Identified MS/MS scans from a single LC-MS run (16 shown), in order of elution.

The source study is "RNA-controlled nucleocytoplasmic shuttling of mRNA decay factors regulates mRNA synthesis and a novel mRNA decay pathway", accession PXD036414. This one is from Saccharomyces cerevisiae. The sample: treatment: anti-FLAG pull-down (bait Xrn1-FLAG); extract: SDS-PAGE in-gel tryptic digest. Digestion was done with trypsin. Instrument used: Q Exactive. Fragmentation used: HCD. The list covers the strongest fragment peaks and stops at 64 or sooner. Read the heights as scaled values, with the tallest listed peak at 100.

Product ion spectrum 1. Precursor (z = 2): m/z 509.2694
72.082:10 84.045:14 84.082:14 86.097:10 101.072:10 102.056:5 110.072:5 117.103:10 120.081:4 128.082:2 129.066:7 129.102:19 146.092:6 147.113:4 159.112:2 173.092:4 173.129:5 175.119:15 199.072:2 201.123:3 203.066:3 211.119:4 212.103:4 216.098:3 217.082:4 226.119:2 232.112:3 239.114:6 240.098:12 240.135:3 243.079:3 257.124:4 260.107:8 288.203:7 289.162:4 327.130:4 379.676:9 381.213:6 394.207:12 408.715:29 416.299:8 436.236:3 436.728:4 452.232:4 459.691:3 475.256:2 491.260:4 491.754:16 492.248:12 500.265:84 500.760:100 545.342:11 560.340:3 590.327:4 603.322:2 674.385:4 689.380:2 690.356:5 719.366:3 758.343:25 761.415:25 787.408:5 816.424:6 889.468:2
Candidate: QQSEEKLR (99%)
Modified residues: none; Elemental formula: C41H72N14O16; Source protein: 5'-3' exoribonuclease 1 (XRN1, P22147); Position in protein: 1273-1280; Protein's organism: Saccharomyces cerevisiae
Interpreted peaks:
p-NH3++	500.76
p-H2O++	500.27
y6	761.42
y1	175.12
E-H2O immonium	84.05
K-NH3 immonium	84.08
b2-NH3	240.10
y4	545.34
L/I immonium	86.10
a1	101.07
y3	416.30
y2	288.20
y6++	381.21
b2-H2O	239.11
E immonium	102.06
y5	674.39
y7-NH3++	436.73
b2	257.12
b3-NH3	327.13
internal-SE	217.08
internal-QS	216.10
y7-H2O++	436.24
internal-SE-H2O	199.07
y7	889.47

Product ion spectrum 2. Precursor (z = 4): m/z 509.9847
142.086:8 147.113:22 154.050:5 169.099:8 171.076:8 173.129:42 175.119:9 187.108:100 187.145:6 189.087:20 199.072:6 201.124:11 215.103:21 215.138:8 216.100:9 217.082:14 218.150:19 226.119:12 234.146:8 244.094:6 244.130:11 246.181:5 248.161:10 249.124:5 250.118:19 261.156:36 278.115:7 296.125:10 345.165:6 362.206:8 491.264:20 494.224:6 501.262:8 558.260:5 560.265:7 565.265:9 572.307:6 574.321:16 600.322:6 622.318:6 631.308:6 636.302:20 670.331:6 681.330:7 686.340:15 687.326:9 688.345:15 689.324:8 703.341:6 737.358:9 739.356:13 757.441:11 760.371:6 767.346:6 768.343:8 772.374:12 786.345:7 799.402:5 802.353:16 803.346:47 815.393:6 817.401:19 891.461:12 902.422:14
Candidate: SENYNADKNVSESSEHVK (99%)
Modified residues: none; Elemental formula: C83H129N25O35; Source protein: U1 small nuclear ribonucleoprotein component SNU71 (SNU71, P53207); Position in protein: 480-497; Protein's organism: Saccharomyces cerevisiae
Interpreted peaks:
y1	147.11
a2	189.09
y6	686.34
b2	217.08
y8	902.42
y14++	772.37
b2-H2O	199.07
y11++	622.32
y7	815.39
y2	246.18
y10++	558.26

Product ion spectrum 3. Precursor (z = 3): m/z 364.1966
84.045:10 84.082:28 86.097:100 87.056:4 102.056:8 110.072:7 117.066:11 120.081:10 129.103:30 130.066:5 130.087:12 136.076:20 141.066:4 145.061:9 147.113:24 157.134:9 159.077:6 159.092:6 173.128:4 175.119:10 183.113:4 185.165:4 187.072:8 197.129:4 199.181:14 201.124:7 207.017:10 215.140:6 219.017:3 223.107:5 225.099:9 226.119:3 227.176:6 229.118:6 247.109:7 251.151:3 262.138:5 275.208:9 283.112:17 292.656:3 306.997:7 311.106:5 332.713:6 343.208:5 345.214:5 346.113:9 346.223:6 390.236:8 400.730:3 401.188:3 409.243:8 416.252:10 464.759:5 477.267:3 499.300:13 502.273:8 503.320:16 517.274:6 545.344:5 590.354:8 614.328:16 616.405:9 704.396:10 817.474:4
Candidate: SGELNSIKDK (99%)
Modified residues: none; Elemental formula: C45H79N13O18; Source protein: U3 small nucleolar RNA-associated protein 9 (UTP9, P38882); Position in protein: 464-473; Protein's organism: Saccharomyces cerevisiae
Interpreted peaks:
L/I immonium	86.10
y1-H2O	129.10
K-NH3 immonium	84.08
y1	147.11
y4	503.32
y1-NH3	130.09
a2	117.07
y6	704.40
E-H2O immonium	84.05
b2	145.06
E immonium	102.06
y7++	409.24
y3	390.24
y9++	502.27
y5	590.35
y8-H2O++	464.76
y2	262.14
y7	817.47
N immonium	87.06
y7-NH3++	400.73

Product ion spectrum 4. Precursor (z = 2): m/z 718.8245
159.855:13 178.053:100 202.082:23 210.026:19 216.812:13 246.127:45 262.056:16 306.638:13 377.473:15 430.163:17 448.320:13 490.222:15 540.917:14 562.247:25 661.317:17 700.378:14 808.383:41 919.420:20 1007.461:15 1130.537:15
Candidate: NSNNAQFVNDGEK (90%)
Modified residues: none; Elemental formula: C58H89N19O24; Source protein: Zinc finger protein MSN4 (MSN4, P33749); Position in protein: 109-121; Protein's organism: Saccharomyces cerevisiae
Interpreted peaks:
y7	808.38
y5	562.25
b2	202.08
y8-NH3	919.42
y6	661.32
b4	430.16

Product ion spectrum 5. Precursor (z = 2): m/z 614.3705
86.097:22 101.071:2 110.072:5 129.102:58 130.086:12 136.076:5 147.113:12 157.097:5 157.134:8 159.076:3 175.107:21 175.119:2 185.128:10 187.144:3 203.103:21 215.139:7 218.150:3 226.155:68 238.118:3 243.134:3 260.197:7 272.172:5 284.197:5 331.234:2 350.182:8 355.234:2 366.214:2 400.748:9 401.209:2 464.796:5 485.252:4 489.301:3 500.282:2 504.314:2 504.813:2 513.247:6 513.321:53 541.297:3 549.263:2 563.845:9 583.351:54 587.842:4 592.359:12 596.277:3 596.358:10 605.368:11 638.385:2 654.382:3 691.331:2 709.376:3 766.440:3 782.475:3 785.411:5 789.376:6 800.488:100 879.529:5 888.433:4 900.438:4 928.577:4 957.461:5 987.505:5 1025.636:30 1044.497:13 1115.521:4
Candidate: TTPKPTLTQLK (99%)
Modified residues: none; Elemental formula: C55H98N14O17; Source protein: Deadenylation-dependent mRNA-decapping factor PAT1 (PAT1, P25644); Position in protein: 572-582; Protein's organism: Saccharomyces cerevisiae
Interpreted peaks:
y7	800.49
internal-PK	226.16
y1-H2O	129.10
y9++	513.32
y9	1025.64
L/I immonium	86.10
b2	203.10
a2	175.11
y1-NH3	130.09
y1	147.11
p-H2O++	605.37
y7++	400.75
y10++	563.85
internal-TL	215.14
y2	260.20
y8++	464.80
y8	928.58
y7-H2O	782.48
internal-PTLTQ	541.30
y4	489.30
internal-TL-CO	187.14
internal-PTLTQL	654.38
y9-NH3++	504.81
y9-H2O++	504.31
Q immonium	101.07
internal-PKPTLT	638.39

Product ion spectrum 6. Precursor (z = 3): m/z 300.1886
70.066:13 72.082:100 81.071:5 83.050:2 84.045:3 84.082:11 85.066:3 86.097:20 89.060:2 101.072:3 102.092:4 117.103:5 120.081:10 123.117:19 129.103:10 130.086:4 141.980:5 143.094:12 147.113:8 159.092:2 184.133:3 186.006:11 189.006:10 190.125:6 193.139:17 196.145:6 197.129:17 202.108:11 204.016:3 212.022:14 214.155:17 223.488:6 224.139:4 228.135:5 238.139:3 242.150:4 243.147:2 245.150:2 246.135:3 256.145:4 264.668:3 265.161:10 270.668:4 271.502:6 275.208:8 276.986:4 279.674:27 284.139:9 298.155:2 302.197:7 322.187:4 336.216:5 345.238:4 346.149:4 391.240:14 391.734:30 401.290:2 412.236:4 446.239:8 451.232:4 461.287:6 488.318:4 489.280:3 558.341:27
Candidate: VQLPWKK (99%)
Modified residues: none; Elemental formula: C44H71N11O9; Source protein: rRNA-processing protein EBP2 (EBP2, P36049); Position in protein: 208-214; Protein's organism: Saccharomyces cerevisiae
Interpreted peaks:
V immonium	72.08
y6-NH3++	391.73
y4++	279.67
y4	558.34
L/I immonium	86.10
internal-QL-CO	214.16
P immonium	70.07
K-NH3 immonium	84.08
y1-H2O	129.10
internal-PW	284.14
y2	275.21
y1	147.11
y3	461.29
b2	228.14
y5++	336.22
internal-PWK	412.24
internal-QL	242.15
internal-PW-CO	256.15
y1-NH3	130.09
Q-NH3 immonium	84.05
Q immonium	101.07
W immonium	159.09

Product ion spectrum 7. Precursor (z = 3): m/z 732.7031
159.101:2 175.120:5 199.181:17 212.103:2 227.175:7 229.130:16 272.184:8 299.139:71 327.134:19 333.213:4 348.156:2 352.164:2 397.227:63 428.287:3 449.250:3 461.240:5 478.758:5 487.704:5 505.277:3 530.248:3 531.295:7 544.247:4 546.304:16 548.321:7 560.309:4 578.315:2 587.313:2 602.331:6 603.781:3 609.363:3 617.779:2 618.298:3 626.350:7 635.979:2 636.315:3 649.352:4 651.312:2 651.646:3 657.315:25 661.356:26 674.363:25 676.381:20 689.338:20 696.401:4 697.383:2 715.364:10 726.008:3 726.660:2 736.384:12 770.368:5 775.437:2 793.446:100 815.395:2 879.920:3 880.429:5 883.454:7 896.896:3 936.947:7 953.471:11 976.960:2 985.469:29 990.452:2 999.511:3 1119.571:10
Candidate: ILPNEDRQSM[Oxidation]LFSATQTTK (90%)
Modified residues: oxidation on M10; Elemental formula: C93H154N26O33S; Source protein: ATP-dependent RNA helicase HAS1 (HAS1, Q03532); Position in protein: 216-234; Protein's organism: Saccharomyces cerevisiae
Interpreted peaks:
y17++	985.47
y17+++	657.32
a2	199.18
y7	736.38
y17-CH4SO++	953.47
y8	883.45
b2	227.18
y16++	936.95
y15++ iso1	880.43
y5-H2O	560.31
y6	649.35
y15++	879.92
y17-NH3++	976.96
y14++	815.40
y5	578.32

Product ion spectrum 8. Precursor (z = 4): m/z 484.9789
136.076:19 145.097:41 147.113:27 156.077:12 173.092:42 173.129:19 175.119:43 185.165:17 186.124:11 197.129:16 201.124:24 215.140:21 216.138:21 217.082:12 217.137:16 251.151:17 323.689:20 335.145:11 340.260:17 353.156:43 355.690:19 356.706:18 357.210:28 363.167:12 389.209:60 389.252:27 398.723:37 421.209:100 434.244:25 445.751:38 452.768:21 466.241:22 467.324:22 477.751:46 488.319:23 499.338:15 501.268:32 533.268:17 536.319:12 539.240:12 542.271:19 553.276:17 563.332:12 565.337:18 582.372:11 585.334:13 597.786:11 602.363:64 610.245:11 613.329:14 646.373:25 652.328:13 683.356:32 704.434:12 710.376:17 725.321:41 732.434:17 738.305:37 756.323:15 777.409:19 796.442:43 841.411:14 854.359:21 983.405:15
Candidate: SQHLSGDEEIMM[Oxidation]M[Oxidation]LKR (95%)
Modified residues: oxidation on M12 and oxidation on M13; Elemental formula: C78H133N23O28S3; Source protein: m7GpppN-mRNA hydrolase (DCP2, P53550); Position in protein: 754-769; Protein's organism: Saccharomyces cerevisiae
Interpreted peaks:
y6++	421.21
y6-CH4SO++	389.21
y7++	477.75
y1	175.12
b3	353.16
b7	725.32
y7-CH4SO++	445.75
y5-CH4SO	646.37
b4	466.24
b8	854.36
y5-CH4SO++	323.69
y6-CH4SO	777.41
y8++	542.27
y5++	355.69
y5	710.38
b5	553.28
y8-H2O++	533.27
y4-CH4SO	499.34
b9	983.41
y6	841.41
b7++	363.17
y4	563.33
y9-H2O++	597.79
b3-H2O	335.15
Looks chimeric with: EHDIDQLNVTLR (3+), giving y3 389.25, y4 488.32, y5 602.36, b5 610.25, b6 738.31

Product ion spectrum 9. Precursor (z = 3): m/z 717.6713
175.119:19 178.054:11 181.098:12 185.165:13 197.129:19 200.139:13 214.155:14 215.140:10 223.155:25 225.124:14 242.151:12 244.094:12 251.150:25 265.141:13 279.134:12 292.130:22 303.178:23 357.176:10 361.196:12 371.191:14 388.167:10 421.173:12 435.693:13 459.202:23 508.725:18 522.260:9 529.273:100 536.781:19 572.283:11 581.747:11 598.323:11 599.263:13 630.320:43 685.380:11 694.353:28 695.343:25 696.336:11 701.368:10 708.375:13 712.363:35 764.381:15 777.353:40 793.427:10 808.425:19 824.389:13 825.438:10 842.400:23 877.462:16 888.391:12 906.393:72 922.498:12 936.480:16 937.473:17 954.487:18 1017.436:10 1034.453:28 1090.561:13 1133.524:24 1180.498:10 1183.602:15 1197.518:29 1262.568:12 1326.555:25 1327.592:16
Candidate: QLEINNIEYQEM[Oxidation]TPEQR (99%)
Modified residues: oxidation on M12; Elemental formula: C90H143N25O34S; Source protein: Ribosome biogenesis protein BMS1 (BMS1, Q08965); Position in protein: 761-777; Protein's organism: Saccharomyces cerevisiae
Interpreted peaks:
y4	529.27
y7	906.39
y5	630.32
y6	777.35
b6	712.36
y9	1197.52
y8	1034.45
b6-H2O	694.35
y10	1326.56
b6-NH3	695.34
y9-CH4SO	1133.52
y2	303.18
y7-CH4SO	842.40
internal-YQ	292.13
b7-NH3	808.43
y1	175.12
b8	954.49
y8-H2O++	508.73
b8-NH3	937.47
b8-H2O	936.48
b2-NH3	225.12
a2	214.16
b3	371.19
y4++	265.14
y9++	599.26
internal-EYQ	421.17
y10-CH4SO	1262.57
b2	242.15
y7-H2O	888.39
b5	598.32
p-CH4SO+++	696.34
y9-NH3	1180.50
b7	825.44
y8-NH3	1017.44
internal-EIN	357.18

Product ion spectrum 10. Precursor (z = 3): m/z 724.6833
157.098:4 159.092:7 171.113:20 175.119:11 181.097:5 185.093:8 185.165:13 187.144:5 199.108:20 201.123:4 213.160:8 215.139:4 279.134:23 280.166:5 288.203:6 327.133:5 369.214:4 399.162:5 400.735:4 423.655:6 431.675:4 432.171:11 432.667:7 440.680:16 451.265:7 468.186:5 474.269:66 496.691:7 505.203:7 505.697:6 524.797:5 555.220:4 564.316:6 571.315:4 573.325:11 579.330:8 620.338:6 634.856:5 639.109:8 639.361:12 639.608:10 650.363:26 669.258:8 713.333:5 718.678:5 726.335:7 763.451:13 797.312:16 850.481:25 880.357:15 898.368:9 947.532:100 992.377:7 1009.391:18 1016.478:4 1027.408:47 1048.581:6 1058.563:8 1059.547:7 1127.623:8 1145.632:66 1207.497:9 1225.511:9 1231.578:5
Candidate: NTDHSNQTEPTPSLAQYLR (99%)
Modified residues: none; Elemental formula: C91H142N28O34; Source protein: Eisosome protein SEG1 (SEG1, Q04279); Position in protein: 525-543; Protein's organism: Saccharomyces cerevisiae
Interpreted peaks:
y8	947.53
y10	1145.63
y8++	474.27
b9	1027.41
y5	650.36
y7	850.48
internal-PT	199.11
internal-PT-CO	171.11
b9-H2O	1009.39
b8-H2O++	440.68
b7	797.31
b8-H2O	880.36
y6	763.45
y1	175.12
y10++	573.33
b8	898.37
b11-H2O	1207.50
b11	1225.51
y10-H2O	1127.62
internal-PS	185.09
b6	669.26
y4	579.33
b9-H2O++	505.20
y3	451.27
y2	288.20
b9-NH3++	505.70
y10-H2O++	564.32
y9	1048.58
internal-PT-H2O	181.10
b7++	399.16
b4	468.19
p-H2O+++	718.68
y9++	524.80
b5	555.22
internal-PS-CO	157.10
internal-PSLA	369.21
internal-SL	201.12

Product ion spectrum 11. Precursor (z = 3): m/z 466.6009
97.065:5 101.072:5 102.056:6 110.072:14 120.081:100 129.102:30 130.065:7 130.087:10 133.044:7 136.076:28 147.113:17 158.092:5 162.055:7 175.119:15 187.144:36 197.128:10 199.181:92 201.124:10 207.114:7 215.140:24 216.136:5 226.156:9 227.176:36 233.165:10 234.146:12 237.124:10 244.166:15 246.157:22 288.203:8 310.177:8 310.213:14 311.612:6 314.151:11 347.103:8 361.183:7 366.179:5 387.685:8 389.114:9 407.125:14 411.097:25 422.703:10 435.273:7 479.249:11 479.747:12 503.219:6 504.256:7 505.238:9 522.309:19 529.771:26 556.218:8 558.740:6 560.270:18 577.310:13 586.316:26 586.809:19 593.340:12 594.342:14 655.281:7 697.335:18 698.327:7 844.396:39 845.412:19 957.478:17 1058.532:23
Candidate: ILLTIFHYYSK (99%)
Modified residues: none; Elemental formula: C70H104N14O16; Source protein: E3 ubiquitin-protein ligase MAG2 (MAG2, Q06436); Position in protein: 435-445; Protein's organism: Saccharomyces cerevisiae
Interpreted peaks:
F immonium	120.08
a2	199.18
y6	844.40
internal-LT-CO	187.14
b2	227.18
y1-H2O	129.10
Y immonium	136.08
y8++	529.77
y9++	586.32
internal-LT	215.14
y8	1058.53
y5	697.34
y4	560.27
y7	957.48
y1	147.11
H immonium	110.07
y9-H2O++	577.31
y7++ iso1	479.75
y2	234.15
y7++	479.25
y6++	422.70
y1-NH3	130.09
internal-LT-H2O	197.13
y2-H2O	216.14

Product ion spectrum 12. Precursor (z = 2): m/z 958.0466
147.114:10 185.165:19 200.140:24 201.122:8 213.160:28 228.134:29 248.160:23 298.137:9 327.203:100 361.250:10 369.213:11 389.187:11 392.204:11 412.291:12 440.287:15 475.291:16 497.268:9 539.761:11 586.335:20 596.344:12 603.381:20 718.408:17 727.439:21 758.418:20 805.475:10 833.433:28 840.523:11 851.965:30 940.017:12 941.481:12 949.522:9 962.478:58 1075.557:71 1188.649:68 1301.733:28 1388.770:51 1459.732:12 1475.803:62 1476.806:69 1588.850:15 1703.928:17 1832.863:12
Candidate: VLNISSLLIEDDKNITK (99%)
Modified residues: none; Elemental formula: C84H147N21O29; Source protein: Endonuclease CUE2 (CUE2, P36075); Position in protein: 267-283; Protein's organism: Saccharomyces cerevisiae
Interpreted peaks:
b3	327.20
y9	1075.56
y13 iso1	1476.81
y10	1188.65
y13	1475.80
y8	962.48
y12	1388.77
y15++	851.97
internal-LN	228.13
y7	833.43
b2	213.16
y11	1301.73
internal-LN-CO	200.14
y2	248.16
b7	727.44
y5	603.38
a2	185.17
y6	718.41
y4	475.29
y14	1588.85
b4	440.29
b6-H2O	596.34
a4	412.29
b8	840.52
y3	361.25
y1	147.11
p-NH3++	949.52
internal-IS	201.12

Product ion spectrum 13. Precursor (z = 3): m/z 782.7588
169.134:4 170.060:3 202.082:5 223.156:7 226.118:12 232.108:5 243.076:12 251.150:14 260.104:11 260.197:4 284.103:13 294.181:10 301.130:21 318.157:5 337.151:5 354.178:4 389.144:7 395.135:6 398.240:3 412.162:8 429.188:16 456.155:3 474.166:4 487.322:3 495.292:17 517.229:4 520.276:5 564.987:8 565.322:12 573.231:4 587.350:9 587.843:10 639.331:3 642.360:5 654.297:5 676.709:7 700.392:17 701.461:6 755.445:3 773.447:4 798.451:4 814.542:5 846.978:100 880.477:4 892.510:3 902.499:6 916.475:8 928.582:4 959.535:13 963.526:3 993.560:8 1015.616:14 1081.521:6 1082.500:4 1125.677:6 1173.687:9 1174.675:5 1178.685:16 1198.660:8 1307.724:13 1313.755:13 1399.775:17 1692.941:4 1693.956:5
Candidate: WNQPQPPVPEPIAHLFPPGPK (90%)
Modified residues: none; Elemental formula: C113H164N28O27; Source protein: Endoplasmic reticulum transmembrane helix translocase (SPF1, P39986); Position in protein: 867-887; Protein's organism: Saccharomyces cerevisiae
Interpreted peaks:
y16++	846.98
b2	301.13
y5	495.29
y13++	700.39
y13	1399.78
b3	429.19
internal-HL	251.15
y18++	959.54
b2-NH3	284.10
internal-QP	226.12
internal-PPV	294.18
y11++	587.35
y11	1173.69
b3-NH3	412.16
internal-HL-CO	223.16
y17-NH3++	902.50
y6	642.36
b5	654.30
y16 iso1	1693.96
internal-PPVPE	520.28
y15++	798.45
y16	1692.94
internal-QPQ	354.18
y7	755.45
y8	892.51
y4	398.24

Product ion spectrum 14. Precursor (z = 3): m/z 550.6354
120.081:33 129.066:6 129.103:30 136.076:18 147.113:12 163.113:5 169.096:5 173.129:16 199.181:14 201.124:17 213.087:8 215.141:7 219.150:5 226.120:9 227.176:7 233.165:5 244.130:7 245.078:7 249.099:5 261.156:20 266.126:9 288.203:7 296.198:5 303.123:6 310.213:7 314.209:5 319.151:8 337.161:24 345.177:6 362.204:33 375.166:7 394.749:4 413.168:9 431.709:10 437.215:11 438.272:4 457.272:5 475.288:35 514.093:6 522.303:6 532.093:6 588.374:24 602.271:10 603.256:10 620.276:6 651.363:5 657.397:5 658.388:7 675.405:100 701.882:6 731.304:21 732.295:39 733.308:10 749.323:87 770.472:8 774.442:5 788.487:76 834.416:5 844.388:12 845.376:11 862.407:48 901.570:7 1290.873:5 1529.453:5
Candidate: QHAPADEILSLLTNK (99%)
Modified residues: none; Elemental formula: C72H120N20O24; Source protein: Origin recognition complex subunit 3 (ORC3, P54790); Position in protein: 370-384; Protein's organism: Saccharomyces cerevisiae
Interpreted peaks:
y6	675.41
b7	749.32
y7	788.49
b8	862.41
b7-NH3	732.30
y4	475.29
y3	362.20
y1-H2O	129.10
y5	588.37
b3	337.16
b7-H2O	731.30
y2	261.16
internal-LS	201.12
internal-LS-CO	173.13
internal-IL-CO	199.18
y1	147.11
b8-H2O	844.39
b8-NH3	845.38
b6-H2O	602.27
b8++	431.71
b6-NH3	603.26
internal-PADE	413.17
b2	266.13
y7-H2O	770.47
b3-H2O	319.15
internal-IL	227.18
b7++	375.17
internal-LT	215.14
internal-DE	245.08
y8	901.57
y2-NH3	244.13
y3-NH3	345.18
b6	620.28
y4-H2O	457.27
b2-NH3	249.10
internal-ILS-H2O	296.20
y6-H2O	657.40
internal-AP	169.10
internal-ILS	314.21
a8	834.42
y7++	394.75

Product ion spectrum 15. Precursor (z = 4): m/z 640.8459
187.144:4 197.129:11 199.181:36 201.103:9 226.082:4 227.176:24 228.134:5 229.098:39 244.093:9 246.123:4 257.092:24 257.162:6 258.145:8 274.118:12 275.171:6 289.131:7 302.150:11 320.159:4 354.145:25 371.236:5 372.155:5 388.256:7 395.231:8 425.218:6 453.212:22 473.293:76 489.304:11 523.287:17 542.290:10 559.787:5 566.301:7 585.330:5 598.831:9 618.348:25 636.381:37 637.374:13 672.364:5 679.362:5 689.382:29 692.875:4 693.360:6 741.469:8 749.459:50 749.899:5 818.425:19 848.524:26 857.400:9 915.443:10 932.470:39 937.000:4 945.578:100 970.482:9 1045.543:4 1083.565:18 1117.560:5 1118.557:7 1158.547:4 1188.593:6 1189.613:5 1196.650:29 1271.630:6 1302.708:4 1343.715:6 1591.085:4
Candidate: IIIDEVRDEIFATINEAETLQK (99%)
Modified residues: none; Elemental formula: C113H186N28O39; Source protein: Deadenylation-dependent mRNA-decapping factor PAT1 (PAT1, P25644); Position in protein: 722-743; Protein's organism: Saccharomyces cerevisiae
Interpreted peaks:
y8	932.47
a2	199.18
b10	1196.65
y6	689.38
y5	618.35
b2	227.18
y7	818.43
b9	1083.57
y9++	523.29
internal-FAT-H2O	302.15
y4	489.30
b9++	542.29
y8-NH3	915.44
b10++	598.83
y2-NH3	258.15
y3	388.26
y2	275.17
y2-H2O	257.16
b11	1343.72
b11++	672.36
b13-NH3++	749.90
y9	1045.54
internal-FAT	320.16

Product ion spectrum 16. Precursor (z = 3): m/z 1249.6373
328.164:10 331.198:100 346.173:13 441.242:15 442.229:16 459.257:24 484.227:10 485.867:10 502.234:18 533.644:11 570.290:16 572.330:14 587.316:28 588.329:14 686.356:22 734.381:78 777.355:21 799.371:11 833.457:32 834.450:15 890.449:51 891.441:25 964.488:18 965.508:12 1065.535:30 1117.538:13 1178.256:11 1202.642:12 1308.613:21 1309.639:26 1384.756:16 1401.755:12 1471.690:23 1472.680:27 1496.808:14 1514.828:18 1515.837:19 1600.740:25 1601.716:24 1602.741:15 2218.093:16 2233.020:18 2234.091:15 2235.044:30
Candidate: LGAEMLAGFPTLLSLPFTSSLEYNETMVFQQPSK (90%)
Modified residues: none; Elemental formula: C171H264N38O52S2; Source protein: 5'-3' exoribonuclease 1 (XRN1, P22147); Position in protein: 730-763; Protein's organism: Saccharomyces cerevisiae
Interpreted peaks:
y3	331.20
y6	734.38
b9	890.45
y7	833.46
y9	1065.54
y5	587.32
y13	1600.74
y4	459.26
y12	1471.69
b7	686.36
y11	1308.61
b15 iso1	1515.84
y8	964.49
y19	2233.02
b15	1514.83
b5	502.23
y4-NH3	442.23
y5-NH3	570.29
y4-H2O	441.24
b15-H2O	1496.81
b14	1401.76
b5-H2O	484.23